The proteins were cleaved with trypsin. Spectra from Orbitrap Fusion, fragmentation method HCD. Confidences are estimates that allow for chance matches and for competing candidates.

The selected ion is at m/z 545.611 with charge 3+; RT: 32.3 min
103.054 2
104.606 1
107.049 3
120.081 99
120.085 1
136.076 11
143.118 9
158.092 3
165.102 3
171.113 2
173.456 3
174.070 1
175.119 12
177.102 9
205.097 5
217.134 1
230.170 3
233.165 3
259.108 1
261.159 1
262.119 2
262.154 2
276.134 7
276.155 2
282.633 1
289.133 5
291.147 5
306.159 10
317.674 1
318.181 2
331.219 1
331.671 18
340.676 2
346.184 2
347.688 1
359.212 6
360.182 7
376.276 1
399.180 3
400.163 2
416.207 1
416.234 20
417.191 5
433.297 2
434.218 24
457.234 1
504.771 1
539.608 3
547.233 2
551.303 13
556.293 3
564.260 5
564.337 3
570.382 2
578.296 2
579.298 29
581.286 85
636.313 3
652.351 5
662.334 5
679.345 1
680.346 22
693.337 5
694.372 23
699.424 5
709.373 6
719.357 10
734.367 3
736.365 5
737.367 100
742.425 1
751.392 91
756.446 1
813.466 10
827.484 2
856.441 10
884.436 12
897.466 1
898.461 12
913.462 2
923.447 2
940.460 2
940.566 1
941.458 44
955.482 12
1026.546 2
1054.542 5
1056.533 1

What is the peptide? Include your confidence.
(+229.16)-EGYTGFGLFQMR
Estimated confidence: 99%

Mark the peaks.
120.081 -> imm(F), 136.076 -> imm(Y), 143.118 -> internal-GL-CO, 158.092 -> y1-NH3, 171.113 -> internal-GL, 175.119 -> y1, 177.102 -> internal-GF-CO, 205.097 -> internal-GF, 230.170 -> cleaved tag, 233.165 -> internal-LF-CO, 261.159 -> internal-LF, 262.119 -> internal-GFG, 276.134 -> internal-FQ, 282.633 -> y4-NH3++, 289.133 -> y2-NH3, 291.147 -> y4++, 306.159 -> y2, 318.181 -> internal-FGL, 331.219 -> a1, 347.688 -> y5++, 359.212 -> b1, 416.207 -> y3-H2O, 416.234 -> b2, 417.191 -> y3-NH3, 434.218 -> y3, 539.608 -> parent-H2O+++, 551.303 -> a3, 564.260 -> y4-NH3, 579.298 -> b3, 581.286 -> y4, 652.351 -> a4, 662.334 -> b4-H2O, 680.346 -> b4, 694.372 -> y5, 709.373 -> a5, 719.357 -> b5-H2O, 734.367 -> y6-NH3, 737.367 -> b5, 751.392 -> y6, 856.441 -> a6, 884.436 -> b6, 898.461 -> y7, 913.462 -> a7, 923.447 -> b7-H2O, 941.458 -> b7, 955.482 -> y8, 1026.546 -> a8, 1054.542 -> b8, 1056.533 -> y9

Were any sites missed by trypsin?
Zero.

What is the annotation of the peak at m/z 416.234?
m/z 416.234 is b2: the first 2 residues (EG), charge 1+.

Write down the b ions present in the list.
b1, b2, b3, b4, b5, b6, b7 and b8.